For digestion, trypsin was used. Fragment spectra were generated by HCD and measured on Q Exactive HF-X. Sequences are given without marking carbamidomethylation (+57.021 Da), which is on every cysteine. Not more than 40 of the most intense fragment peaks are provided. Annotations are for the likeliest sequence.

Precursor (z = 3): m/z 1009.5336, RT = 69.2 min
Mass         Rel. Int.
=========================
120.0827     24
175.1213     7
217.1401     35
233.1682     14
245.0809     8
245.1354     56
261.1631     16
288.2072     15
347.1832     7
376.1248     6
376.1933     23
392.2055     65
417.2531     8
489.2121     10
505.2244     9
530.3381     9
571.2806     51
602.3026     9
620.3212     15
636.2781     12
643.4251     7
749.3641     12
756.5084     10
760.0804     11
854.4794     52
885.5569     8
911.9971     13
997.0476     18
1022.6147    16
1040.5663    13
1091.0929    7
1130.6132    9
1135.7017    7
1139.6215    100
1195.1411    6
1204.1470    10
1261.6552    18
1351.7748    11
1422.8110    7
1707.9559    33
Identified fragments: y1 +R at 175.12, y2 +L at 288.21, y3 +E at 417.25, y4 +L at 530.34, y5 +L at 643.43, y6 +L at 756.51, y7 +E at 885.56, y8 +H at 1022.61, y9 +I at 1135.70, y11 +SE at 1351.77, y12 +A at 1422.81, y15 +PST at 1707.96, y15 2+ at 854.48, y16 2+ +D at 912.00, y18 2+ +GL at 997.05, y19 2+ +S at 1040.57, y20 2+ +T at 1091.09, y21 2+ +P at 1139.62, y22 2+ +E at 1204.15, y23 2+ +D at 1261.66, b2 +ML at 245.14, b3 +F at 392.21, b5 +LD at 620.32, b6 +E at 749.36, y21-H2O 2+ at 1130.61, y22-H2O 2+ at 1195.14, b5-H2O at 602.30, a2 at 217.14, LF-CO internal at 233.17, DE internal at 245.08, LF internal at 261.16, FLD internal at 376.19, PTSGLD internal at 571.28, imm. F at 120.08
Proposed sequence: MLFLDEPTSGLDPSTASEIHELLLELR
Confidence: firm
Molecular formula: C134H216N32O45S; Theoretical neutral mass: 3025.5318 Da; Share of listed intensity explained: 93%; Bonds covered: 21 of 26; Stretches of unproven order: M1-L2, G10-L11, P13-T15, S17-E18